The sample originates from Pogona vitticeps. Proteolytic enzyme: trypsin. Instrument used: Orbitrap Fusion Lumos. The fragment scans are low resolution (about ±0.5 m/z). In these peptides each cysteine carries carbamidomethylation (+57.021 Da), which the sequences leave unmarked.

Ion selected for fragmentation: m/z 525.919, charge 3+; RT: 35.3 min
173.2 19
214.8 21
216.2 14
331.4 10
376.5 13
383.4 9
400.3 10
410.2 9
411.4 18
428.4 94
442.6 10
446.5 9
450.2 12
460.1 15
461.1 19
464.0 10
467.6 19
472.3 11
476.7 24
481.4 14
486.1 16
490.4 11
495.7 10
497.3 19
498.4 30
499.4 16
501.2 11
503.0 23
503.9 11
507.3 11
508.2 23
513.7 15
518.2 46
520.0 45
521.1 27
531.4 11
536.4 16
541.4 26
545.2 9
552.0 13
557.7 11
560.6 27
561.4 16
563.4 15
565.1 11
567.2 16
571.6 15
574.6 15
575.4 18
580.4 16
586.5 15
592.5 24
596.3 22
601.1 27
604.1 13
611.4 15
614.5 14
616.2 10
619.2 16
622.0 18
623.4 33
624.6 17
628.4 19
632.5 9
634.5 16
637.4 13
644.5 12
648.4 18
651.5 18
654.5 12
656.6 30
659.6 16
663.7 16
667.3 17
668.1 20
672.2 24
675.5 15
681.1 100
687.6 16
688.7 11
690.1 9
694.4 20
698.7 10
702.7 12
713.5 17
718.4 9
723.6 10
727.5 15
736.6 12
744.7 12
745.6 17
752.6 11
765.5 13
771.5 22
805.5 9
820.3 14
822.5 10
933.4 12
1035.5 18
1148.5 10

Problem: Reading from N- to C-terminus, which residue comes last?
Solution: Arginine (R)

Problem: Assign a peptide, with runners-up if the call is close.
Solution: SKCEGDKDDIPGVR - 99%

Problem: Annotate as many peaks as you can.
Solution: y12^2 at 681.1, y4 at 428.4, b9^2 at 518.2, precursor-H2O^3 at 520.0, b11^2 at 623.4, y6 at 656.6, y11^2 at 601.1, y5 at 541.4, y9^2 at 508.2, y7 at 771.5, b8^2 at 461.1, b9 at 1035.5, y10^2 at 536.4, b2 at 216.2, y3 at 331.4, b10 at 1148.5, b7 at 805.5

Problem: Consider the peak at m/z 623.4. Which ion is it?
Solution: What appears at m/z 623.4 is b11^2, namely the first 11 residues (SKCEGDKDDIP), charge 2+.

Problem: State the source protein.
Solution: Aggrecan core protein (ACAN, A0A6J0SLV6), residues 580 to 593.

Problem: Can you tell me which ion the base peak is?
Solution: That peak, m/z 681.1, is y12^2: the last 12 residues (CEGDKDDIPGVR), charge 2+.

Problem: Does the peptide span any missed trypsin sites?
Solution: missed=2; after K2 and K7.